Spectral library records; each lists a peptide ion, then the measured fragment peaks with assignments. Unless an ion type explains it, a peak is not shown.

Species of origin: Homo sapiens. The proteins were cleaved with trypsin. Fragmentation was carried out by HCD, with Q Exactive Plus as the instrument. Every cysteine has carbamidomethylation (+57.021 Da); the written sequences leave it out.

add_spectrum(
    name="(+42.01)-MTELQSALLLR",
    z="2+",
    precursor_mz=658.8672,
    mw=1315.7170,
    peaks=[(146.064, 15, "a1"), (174.059, 21, "b1"), (175.120, 56, "y1"), (203.103, 27, "int TE-CO"), (213.088, 26, "int TE-H2O"), (231.098, 58, "int TE"), (242.151, 11, "int LQ"), (257.096, 67, "b2-H2O"), (275.106, 34, "b2"), (288.204, 31, "y2"), (386.139, 83, "b3-H2O"), (401.288, 24, "y3"), (404.149, 45, "b3"), (514.372, 25, "y4"), (517.233, 17, "b4"), (585.410, 23, "y5"), (672.442, 89, "y6"), (783.475, 17, "y7-NH3"), (800.500, 100, "y7"), (913.584, 63, "y8"), (1042.627, 17, "y9"), (1143.673, 9, "y10")]
)
Conf.: 99%

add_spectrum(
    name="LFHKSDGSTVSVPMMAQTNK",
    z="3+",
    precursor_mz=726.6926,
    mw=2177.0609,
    peaks=[(120.081, 20, "F immonium"), (129.103, 51, "y1-H2O"), (130.087, 13, "y1-NH3"), (147.113, 20, "y1"), (173.129, 9, "int TV-CO"), (201.106, 17, "int PM-CO"), (201.124, 10, "int TV"), (229.100, 20, "int PM"), (233.165, 17, "a2"), (261.158, 11, "b2"), (360.142, 12, "int PMM"), (362.205, 12, "y3"), (398.220, 11, "b3"), (431.179, 8, "int PMMA"), (460.721, 36, "y8(2+)"), (473.239, 10, "y4-NH3"), (478.235, 10, "b9-H2O(2+)"), (487.242, 10, "b9(2+)"), (490.264, 10, "y4"), (559.237, 11, "int PMMAQ"), (561.301, 19, "y5"), (571.287, 19, "b11-H2O(2+)"), (692.340, 29, "y6"), (823.381, 20, "y7"), (903.414, 9, "y8-NH3"), (920.435, 100, "y8"), (1019.505, 8, "y9"), (1106.536, 12, "y10"), (1141.574, 12, "b11-H2O")]
)
Conf.: 99%

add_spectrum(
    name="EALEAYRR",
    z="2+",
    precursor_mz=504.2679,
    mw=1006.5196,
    peaks=[(136.076, 45, "Y immonium"), (158.092, 10, "y1-NH3"), (173.092, 50, "a2"), (175.119, 100, "y1"), (183.077, 22, "b2-H2O"), (201.087, 62, "b2"), (215.139, 10, "int LE-CO"), (243.133, 19, "int LE"), (283.164, 35, "y4(2+)"), (296.161, 14, "b3-H2O"), (404.228, 31, "y6(2+)"), (439.747, 48, "y7(2+)"), (477.262, 18, "y3-NH3"), (495.263, 71, "p-H2O(2+)"), (548.296, 52, "y4-NH3"), (565.323, 15, "y4"), (677.338, 45, "y5-NH3"), (694.361, 13, "y5"), (790.418, 21, "y6-NH3"), (833.416, 15, "b7")]
)
Conf.: 99%

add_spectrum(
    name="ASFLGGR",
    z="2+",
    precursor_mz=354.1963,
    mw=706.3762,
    peaks=[(120.081, 100, "F immonium"), (131.082, 23, "a2"), (158.093, 7, "y1-NH3"), (159.077, 11, "b2"), (175.120, 38, "y1"), (272.136, 16, "y3-NH3"), (289.163, 24, "y3"), (385.221, 7, "y4-NH3"), (402.247, 56, "y4"), (532.288, 5, "y5-NH3"), (549.316, 42, "y5"), (636.348, 21, "y6")]
)
Conf.: 99%